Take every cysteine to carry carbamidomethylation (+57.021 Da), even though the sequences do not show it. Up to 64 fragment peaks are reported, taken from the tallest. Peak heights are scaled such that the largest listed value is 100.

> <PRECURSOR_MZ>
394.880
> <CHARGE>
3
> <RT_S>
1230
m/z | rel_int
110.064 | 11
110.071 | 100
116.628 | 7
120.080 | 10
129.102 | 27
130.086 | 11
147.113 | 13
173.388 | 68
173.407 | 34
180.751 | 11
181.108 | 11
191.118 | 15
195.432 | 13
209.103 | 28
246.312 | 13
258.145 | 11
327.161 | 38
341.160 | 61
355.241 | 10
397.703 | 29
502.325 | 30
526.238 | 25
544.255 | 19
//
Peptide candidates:
1. HAFTSHLLEK - very high, 99%
Modifications: none
Elemental formula: C54H83N15O15
Neutral mass: 1181.618 Da
Assignments: 110.071 immonium H; 120.080 immonium F; 129.102 y1-H2O; 130.086 y1-NH3; 147.113 y1; 181.108 a2; 209.103 b2; 258.145 y2-H2O; 341.160 b6++; 397.703 b7++; 502.325 y4; 526.238 b5-H2O; 544.255 b5

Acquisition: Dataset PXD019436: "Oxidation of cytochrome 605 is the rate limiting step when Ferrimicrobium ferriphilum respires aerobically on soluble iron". Origin (species): Ferrimicrobium acidiphilum DSM 19497. Proteolysis: trypsin. Measured on Orbitrap Fusion (HCD).